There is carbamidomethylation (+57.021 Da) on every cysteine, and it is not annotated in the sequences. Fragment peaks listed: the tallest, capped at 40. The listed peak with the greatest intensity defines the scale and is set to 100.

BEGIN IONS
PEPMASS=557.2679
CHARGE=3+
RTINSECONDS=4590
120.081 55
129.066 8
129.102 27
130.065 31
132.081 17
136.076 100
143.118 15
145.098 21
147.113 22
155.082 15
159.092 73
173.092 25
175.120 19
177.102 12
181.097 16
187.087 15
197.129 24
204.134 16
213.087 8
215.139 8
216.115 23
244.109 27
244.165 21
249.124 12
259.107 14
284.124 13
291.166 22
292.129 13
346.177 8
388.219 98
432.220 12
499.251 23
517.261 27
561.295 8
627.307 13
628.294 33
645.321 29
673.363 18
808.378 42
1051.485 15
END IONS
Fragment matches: 136.076 = immonium Y | 388.219 = y(4) | 159.092 = immonium W | 120.081 = immonium F | 808.378 = y(7) | 628.294 = y(6)-17 | 645.321 = y(6) | 244.109 = GW internal | 129.102 = y(1)-18 | 517.261 = y(5) | 173.092 = b(2) | 499.251 = y(5)-18 | 216.115 = GW-28 internal | 291.166 = y(3) | 147.113 = y(1) | 145.098 = a(2) | 204.134 = y(2) | 155.082 = b(2)-18 | 1051.485 = y(9) | 284.124 = b(3)-18 | 627.307 = y(6)-18 | 292.129 = YQ internal
Candidate: ATEFGIGWYQEPSGK
Reliability: very high, 99%
Other candidates: n/a
Modified residues: none; Molecular formula: C77H108N18O24; Theoretical neutral mass: 1668.7784 Da; Share of listed intensity explained: 73%; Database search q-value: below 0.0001

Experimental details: Taxon: Paracoccus denitrificans PD1222. Conditions of this sample: strain: PD1222; material: cells; time: mid-exponential phase; extract: SDS lysate, tryptic peptides (SP3). The proteins were cleaved with trypsin. Acquired on Q Exactive.